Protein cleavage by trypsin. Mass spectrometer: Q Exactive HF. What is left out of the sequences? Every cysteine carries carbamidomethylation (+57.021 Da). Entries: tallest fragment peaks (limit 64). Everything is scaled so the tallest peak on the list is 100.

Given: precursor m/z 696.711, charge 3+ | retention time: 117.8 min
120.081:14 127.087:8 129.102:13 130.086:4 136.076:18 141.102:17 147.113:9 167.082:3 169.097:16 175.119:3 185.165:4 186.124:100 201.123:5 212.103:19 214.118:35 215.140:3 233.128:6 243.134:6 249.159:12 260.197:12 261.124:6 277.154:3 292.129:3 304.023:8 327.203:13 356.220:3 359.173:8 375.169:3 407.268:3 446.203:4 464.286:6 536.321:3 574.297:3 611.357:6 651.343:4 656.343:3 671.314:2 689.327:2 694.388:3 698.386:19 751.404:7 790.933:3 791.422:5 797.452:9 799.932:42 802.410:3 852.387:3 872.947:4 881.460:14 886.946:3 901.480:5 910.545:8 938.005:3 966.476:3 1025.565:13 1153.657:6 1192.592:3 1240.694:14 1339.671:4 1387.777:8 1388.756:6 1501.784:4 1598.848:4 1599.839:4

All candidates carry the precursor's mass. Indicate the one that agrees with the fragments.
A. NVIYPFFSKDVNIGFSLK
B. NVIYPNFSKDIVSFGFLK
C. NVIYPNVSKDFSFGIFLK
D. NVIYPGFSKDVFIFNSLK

Choice B (NVIYPNFSKDIVSFGFLK). The matched b and y ions number 10 for A, 19 for B, 13 for C and 11 for D.

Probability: 0.99
Interpreted peaks: immonium F at 120.08; y1-H2O at 129.10; y1-NH3 at 130.09; immonium Y at 136.08; y1 at 147.11; a2 at 186.12; internal-PN at 212.10; b2 at 214.12; internal-YP-CO at 233.13; internal-IY-CO at 249.16; y2 at 260.20; internal-YP at 261.12; internal-IY at 277.15; internal-SFG at 292.13; b3 at 327.20; internal-PNF at 359.17; internal-YPN at 375.17; y3 at 407.27; internal-PNFS at 446.20; y4 at 464.29; internal-PNFSK at 574.30; y5 at 611.36; internal-PNFSKD at 689.33; y12++ at 694.39; y6 at 698.39; y13++ at 751.40; y14-H2O++ at 790.93; y14-NH3++ at 791.42; y7 at 797.45; y14++ at 799.93; y15-NH3++ at 872.95; y15++ at 881.46; y8 at 910.55; y16++ at 938.01; y9 at 1025.57; y10 at 1153.66; y11 at 1240.69; y14 at 1598.85; y14 iso1 at 1599.84